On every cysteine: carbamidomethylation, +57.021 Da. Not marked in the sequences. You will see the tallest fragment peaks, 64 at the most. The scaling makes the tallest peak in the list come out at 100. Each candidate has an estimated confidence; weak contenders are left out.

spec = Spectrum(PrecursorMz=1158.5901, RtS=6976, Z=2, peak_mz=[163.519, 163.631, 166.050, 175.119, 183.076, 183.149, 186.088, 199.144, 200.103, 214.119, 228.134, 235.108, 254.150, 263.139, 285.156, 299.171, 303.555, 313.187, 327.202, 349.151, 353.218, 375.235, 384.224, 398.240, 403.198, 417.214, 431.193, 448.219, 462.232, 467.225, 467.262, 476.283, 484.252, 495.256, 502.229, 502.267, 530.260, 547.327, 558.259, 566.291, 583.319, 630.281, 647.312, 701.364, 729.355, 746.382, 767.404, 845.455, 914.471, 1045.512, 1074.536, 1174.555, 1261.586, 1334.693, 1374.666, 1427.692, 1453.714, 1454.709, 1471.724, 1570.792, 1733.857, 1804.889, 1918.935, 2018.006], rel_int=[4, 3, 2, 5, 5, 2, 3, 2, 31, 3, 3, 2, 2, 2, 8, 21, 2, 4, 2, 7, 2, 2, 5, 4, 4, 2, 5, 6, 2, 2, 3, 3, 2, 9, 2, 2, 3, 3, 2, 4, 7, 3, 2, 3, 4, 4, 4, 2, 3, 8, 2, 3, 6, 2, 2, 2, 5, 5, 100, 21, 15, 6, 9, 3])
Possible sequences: {"AQVVNAYVPLSEMFGYATSLR": 0.99}
Elemental formula: C105H162N26O31S; Matched intensity: 85%; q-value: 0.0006; Precursor neutral mass: 2315.166 Da; Residues whose order the peaks leave open: A1-Q2, G15-A17, S19-L20
Marked peaks: y1 at 175.12, b2-NH3 at 183.08, int(NA) at 186.09, int(VV) at 199.14, b2 at 200.10, int(VN) at 214.12, int(QV) at 228.13, int(AY) at 235.11, int(YV) at 263.14, int(VNA) at 285.16, b3 at 299.17, int(VVN) at 313.19, int(QVV) at 327.20, int(NAY) at 349.15, y3 at 375.24, int(VVNA) at 384.22, b4 at 398.24, int(VNAY) at 448.22, y4 at 476.28, b5-NH3 at 495.26, int(PLSEM) at 558.26, b6-NH3 at 566.29, b6 at 583.32, b7-NH3 at 729.36, b7 at 746.38, y7 at 767.40, b8 at 845.46, y8 at 914.47, y9 at 1045.51, y10 at 1174.56, y11 at 1261.59, y12 at 1374.67, y13-H2O at 1453.71, y13-NH3 at 1454.71, y13 at 1471.72, y14 at 1570.79, y15 at 1733.86, y16 at 1804.89, y17 at 1918.94, y18 at 2018.01

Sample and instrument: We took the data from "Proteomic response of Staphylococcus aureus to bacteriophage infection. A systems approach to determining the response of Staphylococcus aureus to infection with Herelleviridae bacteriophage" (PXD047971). The sample derives from Staphylococcus aureus. Experimental condition: strain: SA191REV (sequence type 239); material: cells; medium: LB. The proteins had been digested by trypsin. Note that the instrument was Q Exactive HF.